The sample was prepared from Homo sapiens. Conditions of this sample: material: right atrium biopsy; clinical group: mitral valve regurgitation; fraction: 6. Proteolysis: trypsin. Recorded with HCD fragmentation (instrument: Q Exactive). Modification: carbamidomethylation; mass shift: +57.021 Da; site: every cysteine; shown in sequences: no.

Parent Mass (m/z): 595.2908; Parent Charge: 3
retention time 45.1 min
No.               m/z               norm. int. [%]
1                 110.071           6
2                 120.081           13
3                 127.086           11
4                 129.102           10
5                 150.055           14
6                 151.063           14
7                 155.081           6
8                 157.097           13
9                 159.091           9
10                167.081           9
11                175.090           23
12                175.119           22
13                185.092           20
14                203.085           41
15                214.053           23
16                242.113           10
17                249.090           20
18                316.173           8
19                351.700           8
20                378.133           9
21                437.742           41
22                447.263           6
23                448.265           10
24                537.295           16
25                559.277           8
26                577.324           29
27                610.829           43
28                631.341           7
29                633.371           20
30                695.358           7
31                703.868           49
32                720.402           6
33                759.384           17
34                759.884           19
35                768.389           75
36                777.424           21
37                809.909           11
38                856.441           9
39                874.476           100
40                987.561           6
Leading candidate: TM[Oxidation]EWFTVLEHYRR
Chance of being right: 0.99
Chemical formula: C81H118N22O22S; Calculated monoisotopic mass: 1782.8512 Da; Mass error: -0.3 ppm; Intensity explained: 44%; Bond coverage: 6 of 12; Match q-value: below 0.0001; Measured neutral mass: 1782.851 Da; Order not shown by the fragments: T1-M2, T6-E9, H10-R12
Explained peaks: 110.071 (imm. H) | 120.081 (imm. F) | 159.091 (imm. W) | 175.119 (y1) | 185.092 (b2-CH4SO) | 249.090 (b2) | 316.173 (y4^2) | 378.133 (b3) | 537.295 (y8^2) | 610.829 (y9^2) | 631.341 (y4) | 695.358 (y10-NH3^2) | 703.868 (y10^2) | 759.384 (y11-H2O^2) | 759.884 (y11-NH3^2) | 768.389 (y11^2) | 856.441 (y6-NH3)
Looks chimeric with: AMLPGSPLFTR [z=2] - 203.085 (b2) | 633.371 (y5) | 720.402 (y6) | 777.424 (y7) | 874.476 (y8) | 987.561 (y9)